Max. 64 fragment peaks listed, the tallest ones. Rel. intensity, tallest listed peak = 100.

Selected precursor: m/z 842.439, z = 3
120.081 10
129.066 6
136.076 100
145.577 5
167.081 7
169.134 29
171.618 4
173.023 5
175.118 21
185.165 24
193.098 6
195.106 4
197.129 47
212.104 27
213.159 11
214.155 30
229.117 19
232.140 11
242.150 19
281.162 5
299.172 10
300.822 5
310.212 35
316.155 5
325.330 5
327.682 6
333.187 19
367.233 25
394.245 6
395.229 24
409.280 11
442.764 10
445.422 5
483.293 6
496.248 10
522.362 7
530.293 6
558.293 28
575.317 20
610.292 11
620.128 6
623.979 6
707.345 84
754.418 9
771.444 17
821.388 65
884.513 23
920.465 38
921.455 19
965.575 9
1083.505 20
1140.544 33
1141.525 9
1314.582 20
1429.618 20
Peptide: QIGLYPVLVIDSSGYVNPNYTGR - 0.99
PTMs: none | Formula: C115H177N29O35 | Monoisotopic mass: 2524.2962 Da | Cleavages seen: 17 of 22 | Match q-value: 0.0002 | Source protein: Polymeric immunoglobulin receptor (PIGR, P01833) | Protein positions: 168-190 | Species: Homo sapiens | Observed mass: 2524.295 Da
Fragment ions:
mz,ion
175.118,y(1)
232.140,y(2)
333.187,y(3)
496.248,y(4)
610.292,y(5)
707.345,y(6)
821.388,y(7)
920.465,y(8)
1083.505,y(9)
1140.544,y(10)
1314.582,y(12)
1429.618,y(13)
242.150,b(2)
299.172,b(3)
575.317,b(5)
771.444,b(7)
884.513,b(8)
281.162,b(3)-18
394.245,b(4)-18
395.229,b(4)-17
558.293,b(5)-17
754.418,b(7)-17
965.575,b(9)-18
214.155,a(2)
169.134,int PV-28
185.165,int VL-28
197.129,int PV
212.104,int NP
213.159,int VL
229.117,int ID
310.212,int PVL
409.280,int PVLV
522.362,int PVLVI
136.076,Y immonium

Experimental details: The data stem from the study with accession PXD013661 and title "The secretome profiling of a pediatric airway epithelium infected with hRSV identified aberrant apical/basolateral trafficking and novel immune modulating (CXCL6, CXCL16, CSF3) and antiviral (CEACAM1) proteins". organism=Homo sapiens. Conditions of this sample: material: well-differentiated pediatric bronchial epithelial cell culture secretome; time: 96 hours post-infection. The proteins were cleaved with trypsin. Measured on Q Exactive (HCD).